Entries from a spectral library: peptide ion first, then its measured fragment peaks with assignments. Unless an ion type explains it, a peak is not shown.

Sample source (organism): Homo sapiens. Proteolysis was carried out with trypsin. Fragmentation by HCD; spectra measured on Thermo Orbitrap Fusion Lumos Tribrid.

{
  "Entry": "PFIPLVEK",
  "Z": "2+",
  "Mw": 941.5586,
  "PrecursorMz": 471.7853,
  "mz_array": [84.044, 84.080, 86.096, 102.055, 120.080, 129.102, 130.086, 147.112, 183.149, 201.123, 211.143, 217.133, 229.117, 245.128, 258.144, 276.155, 310.212, 324.225, 358.212, 375.225, 439.253, 455.267, 585.359, 698.447],
  "intensity_array": [69, 109, 1000, 39, 210, 142, 88, 145, 140, 67, 284, 591, 33, 467, 137, 93, 154, 48, 81, 202, 101, 30, 295, 49],
  "ion": ["imm. E-H2O", "imm. K-NH3", "imm. L/I", "imm. E", "imm. F", "y1-H2O", "y1-NH3", "y1", "int(IP-CO)", "int(VE-CO)", "int(IP)", "a2", "int(VE)", "b2", "y2-H2O", "y2", "int(PLV)", "int(IPL)", "b3", "y3", "int(PLVE)", "b4", "y5", "y6"]
}
Assignment confidence: secure

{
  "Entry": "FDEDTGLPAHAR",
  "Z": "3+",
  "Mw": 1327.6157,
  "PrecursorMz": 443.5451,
  "mz_array": [102.055, 110.071, 120.080, 141.102, 159.076, 169.097, 175.118, 192.112, 199.071, 209.103, 217.081, 227.065, 235.107, 245.076, 246.155, 256.092, 263.102, 274.103, 276.156, 306.155, 366.192, 377.194, 383.214, 454.252, 534.279, 551.304, 664.385, 721.409, 822.458],
  "intensity_array": [53, 187, 1000, 56, 28, 27, 170, 31, 52, 60, 107, 40, 141, 92, 36, 89, 98, 41, 130, 44, 35, 24, 107, 144, 80, 687, 26, 114, 61],
  "ion": ["imm. E", "imm. H", "imm. F", "int(PA-CO)", "int(TG)", "int(PA)", "y1", "y3²⁺", "int(DT-H2O)", "int(AH)", "int(DT)", "int(DE-H2O)", "a2", "int(DE)", "y2", "int(DTG-H2O)", "b2", "int(DTG)", "y5²⁺", "int(PAH)", "y3-NH3", "int(PAHA)", "y3", "y4", "y5-NH3", "y5", "y6", "y7", "y8"]
}
Assignment confidence: secure

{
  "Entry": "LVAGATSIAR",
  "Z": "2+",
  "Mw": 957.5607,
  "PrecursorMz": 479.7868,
  "mz_array": [86.096, 112.087, 158.092, 175.118, 185.164, 213.159, 228.133, 229.131, 246.156, 342.213, 429.244, 446.272, 547.319, 618.357, 675.378, 746.415],
  "intensity_array": [1000, 23, 39, 215, 609, 158, 50, 34, 32, 22, 21, 47, 63, 42, 166, 418],
  "ion": ["imm. L/I", "imm. R-NH3", "y1-NH3", "y1", "a2", "b2", "int(VAG)", "y2-NH3", "y2", "y3-NH3", "y4-NH3", "y4", "y5", "y6", "y7", "y8"]
}
Assignment confidence: secure

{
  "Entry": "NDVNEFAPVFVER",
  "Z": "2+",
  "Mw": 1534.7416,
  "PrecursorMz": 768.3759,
  "mz_array": [120.081, 158.092, 169.096, 169.132, 175.119, 197.128, 202.082, 212.067, 214.119, 216.098, 226.083, 230.077, 244.092, 287.135, 304.162, 312.119, 329.147, 344.198, 386.201, 443.266, 550.297, 649.366, 746.419, 817.458, 964.527, 1093.571, 1207.612],
  "intensity_array": [132, 46, 55, 80, 275, 98, 211, 79, 146, 87, 99, 615, 171, 96, 73, 71, 271, 168, 77, 81, 88, 74, 1000, 598, 552, 238, 394],
  "ion": ["imm. F", "y1-NH3", "int(AP)", "int(PV-CO)", "y1", "int(PV)", "a2", "b2-H2O", "int(VN)", "int(NE-CO)", "int(NE-H2O)", "b2", "int(NE)", "y2-NH3", "y2", "b3-NH3", "b3", "int(PVF)", "y3-NH3", "int(PVFV)", "y4", "y5", "y6", "y7", "y8", "y9", "y10"]
}
Assignment confidence: secure

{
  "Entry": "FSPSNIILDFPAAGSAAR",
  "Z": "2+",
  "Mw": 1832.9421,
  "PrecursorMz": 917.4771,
  "mz_array": [120.081, 157.096, 167.081, 175.120, 185.092, 200.140, 207.112, 228.134, 229.117, 235.109, 281.124, 299.135, 386.164, 387.203, 412.220, 461.249, 525.304, 532.282, 603.321, 629.282, 646.325, 683.344, 700.374, 741.388, 847.442, 962.469, 1075.552, 1188.635, 1301.714],
  "intensity_array": [95, 51, 49, 107, 77, 53, 43, 52, 36, 43, 191, 374, 44, 42, 346, 59, 76, 47, 58, 50, 69, 46, 483, 63, 1000, 415, 612, 597, 78],
  "ion": ["imm. F", "int(SP-CO)", "int(SP-H2O)", "y1", "int(SP)", "int(NI-CO)", "a2", "int(NI)", "int(LD)", "b2", "int(PSN-H2O)", "int(PSN)", "int(SPSN)", "y4-NH3", "int(PSNI)", "y5", "int(PSNII)", "y6", "y7", "b6-NH3", "b6", "y8-NH3", "y8", "b7-H2O", "y9", "y10", "y11", "y12", "y13"]
}
Assignment confidence: secure

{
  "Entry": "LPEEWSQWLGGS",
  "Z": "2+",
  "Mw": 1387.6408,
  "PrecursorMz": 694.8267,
  "mz_array": [101.071, 102.055, 106.050, 115.050, 145.061, 159.091, 163.071, 171.112, 183.149, 199.106, 202.082, 211.144, 216.098, 220.092, 227.103, 228.134, 272.175, 298.119, 300.171, 315.168, 316.128, 333.177, 340.187, 356.145, 384.167, 402.178, 469.230, 542.225, 627.313, 655.312, 724.332, 742.337, 757.315, 842.401, 852.396, 870.402, 1028.489, 1039.443, 1056.473],
  "intensity_array": [52, 24, 262, 55, 369, 1000, 180, 97, 48, 39, 731, 79, 93, 72, 155, 70, 127, 37, 77, 42, 31, 73, 50, 499, 41, 101, 192, 243, 171, 161, 72, 75, 119, 57, 168, 280, 61, 37, 65],
  "ion": ["imm. Q", "imm. E", "y1", "int(GG)", "y2-H2O", "imm. W", "y2", "int(LG)", "a2", "int(PE-CO)", "y3-H2O", "b2", "int(SQ)", "y3", "int(PE)", "int(LGG)", "int(WL-CO)", "int(EW-H2O)", "int(WL)", "y4-H2O", "int(EW)", "y4", "b3", "int(PEE)", "int(WSQ-H2O)", "int(WSQ)", "b4", "int(PEEW)", "a5", "b5", "b6-H2O", "b6", "int(PEEWSQ)", "a7", "b7-H2O", "b7", "a8", "b8-NH3", "b8"]
}
Assignment confidence: secure